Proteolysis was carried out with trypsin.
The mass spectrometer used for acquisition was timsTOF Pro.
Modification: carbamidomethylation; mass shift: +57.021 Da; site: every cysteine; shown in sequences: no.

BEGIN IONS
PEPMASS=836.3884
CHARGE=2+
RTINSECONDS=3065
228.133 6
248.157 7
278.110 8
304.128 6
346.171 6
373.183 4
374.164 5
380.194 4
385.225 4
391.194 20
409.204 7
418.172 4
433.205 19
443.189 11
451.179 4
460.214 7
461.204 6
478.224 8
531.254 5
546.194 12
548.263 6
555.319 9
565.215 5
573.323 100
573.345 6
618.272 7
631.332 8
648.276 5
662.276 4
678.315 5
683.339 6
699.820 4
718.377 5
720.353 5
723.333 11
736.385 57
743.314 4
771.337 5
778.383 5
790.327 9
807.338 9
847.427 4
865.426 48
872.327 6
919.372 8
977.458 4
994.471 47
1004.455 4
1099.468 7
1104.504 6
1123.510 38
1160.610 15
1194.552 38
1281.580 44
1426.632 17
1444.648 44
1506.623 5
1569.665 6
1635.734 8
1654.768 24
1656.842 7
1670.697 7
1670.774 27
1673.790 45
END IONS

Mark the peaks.
* 248.16 = y2
* 573.32 = y5
* 736.39 = y6
* 865.43 = y7
* 994.47 = y8
* 1123.51 = y9
* 1194.55 = y10
* 1281.58 = y11
* 1444.65 = y12
* 228.13 = b2
* 391.19 = b3
* 478.22 = b4
* 678.32 = b6
* 807.34 = b7
* 1099.47 = b9
* 555.32 = y5-H2O
* 718.38 = y6-H2O
* 847.43 = y7-H2O
* 977.46 = y8-NH3
* 1426.63 = y12-H2O
* 771.34 = y13-NH3++
* 373.18 = b3-H2O
* 374.16 = b3-NH3
* 460.21 = b4-H2O
* 461.20 = b4-NH3
* 531.25 = b5-H2O
* 790.33 = b7-NH3
* 919.37 = b8-NH3
* 278.11 = NY internal
* 451.18 = YSAE internal

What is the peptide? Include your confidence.
LNYSAEEEYPDLTK - confident

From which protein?
creatine kinase (LOC113049569, A0A6P6K622, Carassius auratus), residues 12 to 25.

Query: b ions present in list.
b2, b3, b4, b6, b7 and b9.

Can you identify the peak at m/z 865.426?
The signal at m/z 865.426 is annotated y7: the last 7 residues (EYPDLTK), charge 1+.

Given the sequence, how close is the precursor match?
The expected m/z is 836.3910, making the error -3.2 ppm.